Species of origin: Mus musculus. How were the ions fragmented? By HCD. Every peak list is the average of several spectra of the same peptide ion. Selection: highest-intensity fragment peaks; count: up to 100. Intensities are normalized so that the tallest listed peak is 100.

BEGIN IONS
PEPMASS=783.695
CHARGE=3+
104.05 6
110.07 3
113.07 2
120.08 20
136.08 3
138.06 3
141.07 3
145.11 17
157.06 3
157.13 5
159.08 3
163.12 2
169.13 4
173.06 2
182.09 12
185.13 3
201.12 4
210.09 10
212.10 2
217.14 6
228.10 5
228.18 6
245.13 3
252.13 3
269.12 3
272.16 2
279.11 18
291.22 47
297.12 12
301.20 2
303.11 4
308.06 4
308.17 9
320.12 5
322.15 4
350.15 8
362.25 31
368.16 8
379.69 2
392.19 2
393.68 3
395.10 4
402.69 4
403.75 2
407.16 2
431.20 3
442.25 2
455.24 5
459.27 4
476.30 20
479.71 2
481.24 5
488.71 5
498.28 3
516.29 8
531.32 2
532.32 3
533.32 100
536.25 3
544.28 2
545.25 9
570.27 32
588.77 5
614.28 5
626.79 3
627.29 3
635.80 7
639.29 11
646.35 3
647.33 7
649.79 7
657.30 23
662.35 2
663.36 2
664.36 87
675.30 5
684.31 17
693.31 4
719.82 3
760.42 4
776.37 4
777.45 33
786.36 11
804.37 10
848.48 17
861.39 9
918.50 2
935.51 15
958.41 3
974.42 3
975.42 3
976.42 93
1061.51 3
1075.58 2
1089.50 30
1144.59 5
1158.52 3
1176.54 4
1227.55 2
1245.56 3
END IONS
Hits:
  [iTRAQ4plex]-YFDSFGDLSS[Phospho]ASAIMGNAK[iTRAQ4plex] - 95%
Elemental formula: C95[13C]6H154N23[15N]2O35PS
Monoisotopic mass: 2348.0639 Da
Bond coverage: 17 of 18
Protein match: Hemoglobin subunit beta-1 (Hbb-b1, P02088)
Location: 42-60
Order not shown by the fragments: S10-A11
Peak labels:
| m/z | ion |
|---|---|
| 104.05 | immonium M |
| 120.08 | immonium F |
| 136.08 | immonium Y |
| 141.07 | int(AS-H2O) |
| 145.11 | intact tag |
| 157.13 | int(AI-CO) |
| 159.08 | int(AS) |
| 173.06 | int(GD) |
| 185.13 | int(AI) |
| 201.12 | int(LS) |
| 217.14 | int(IM-CO) |
| 245.13 | int(IM) |
| 272.16 | int(SAI) |
| 291.22 | y1 |
| 303.11 | int(MGN) |
| 308.17 | b1 |
| 320.12 | int(FGD) |
| 362.25 | y2 |
| 407.16 | int(DSFG) |
| 455.24 | b2 |
| 459.27 | y3-NH3 |
| 476.30 | y3 |
| 516.29 | y4-NH3 |
| 533.32 | y4 |
| 570.27 | b3 |
| 639.29 | b4-H2O |
| 647.33 | y5-NH3 |
| 657.30 | b4 |
| 664.36 | y5 |
| 760.42 | y6-NH3 |
| 776.37 | a5 |
| 777.45 | y6 |
| 786.36 | b5-H2O |
| 804.37 | b5 |
| 848.48 | y7 |
| 861.39 | b6 |
| 918.50 | y8-NH3 |
| 935.51 | y8 |
| 958.41 | b7-H2O |
| 976.42 | b7 |
| 1061.51 | a8 |
| 1075.58 | y10-H3PO4 |
| 1089.50 | b8 |
| 1158.52 | b9-H2O |
| 1176.54 | b9 |
| 1245.56 | b10-H3PO4 |